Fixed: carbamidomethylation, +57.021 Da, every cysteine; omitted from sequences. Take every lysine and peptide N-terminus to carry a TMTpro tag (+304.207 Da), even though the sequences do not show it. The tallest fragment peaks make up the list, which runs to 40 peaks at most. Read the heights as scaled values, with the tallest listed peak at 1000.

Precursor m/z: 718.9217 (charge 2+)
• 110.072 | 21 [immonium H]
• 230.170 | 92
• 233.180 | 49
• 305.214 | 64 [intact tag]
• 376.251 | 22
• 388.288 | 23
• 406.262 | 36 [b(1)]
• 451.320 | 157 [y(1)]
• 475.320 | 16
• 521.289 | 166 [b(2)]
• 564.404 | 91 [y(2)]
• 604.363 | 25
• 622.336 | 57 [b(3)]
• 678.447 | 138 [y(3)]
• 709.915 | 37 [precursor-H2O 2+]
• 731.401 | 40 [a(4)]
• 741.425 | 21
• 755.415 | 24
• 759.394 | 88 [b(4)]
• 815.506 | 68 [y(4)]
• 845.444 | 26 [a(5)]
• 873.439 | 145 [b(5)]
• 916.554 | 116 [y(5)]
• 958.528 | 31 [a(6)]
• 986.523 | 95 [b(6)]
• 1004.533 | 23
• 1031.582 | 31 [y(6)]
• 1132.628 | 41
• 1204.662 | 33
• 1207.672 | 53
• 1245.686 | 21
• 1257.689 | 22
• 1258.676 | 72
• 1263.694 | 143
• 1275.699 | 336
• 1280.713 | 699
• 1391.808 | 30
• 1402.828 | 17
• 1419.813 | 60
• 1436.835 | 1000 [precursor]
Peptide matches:
  TDTHNLK [very strong, 99%]
Chemical formula: C50[13C]14H107N13[15N]4O19
Calculated mass: 1435.8280 Da
Precursor mass error: +0.6 ppm
Backbone bonds with an ion: 6 of 6
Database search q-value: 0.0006
Protein match: Alpha-2-macroglobulin (LOC103057914, A0A9F5J5F3)
Residues: 499-505
Taxon: Python bivittatus
Stretches of unproven order: none

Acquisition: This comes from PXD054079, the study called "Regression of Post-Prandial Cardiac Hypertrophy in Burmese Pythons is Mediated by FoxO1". The sample was sourced from Python bivittatus. Sample conditions: material: heart ventricle tissue; mixed: pooled feeding timepoints (TMT multiplex). Digestion: trypsin. For these measurements the instrument was Q Exactive HF-X. Multiply charged fragments may be listed at their singly charged m/z, since the data were charge-deconvoluted.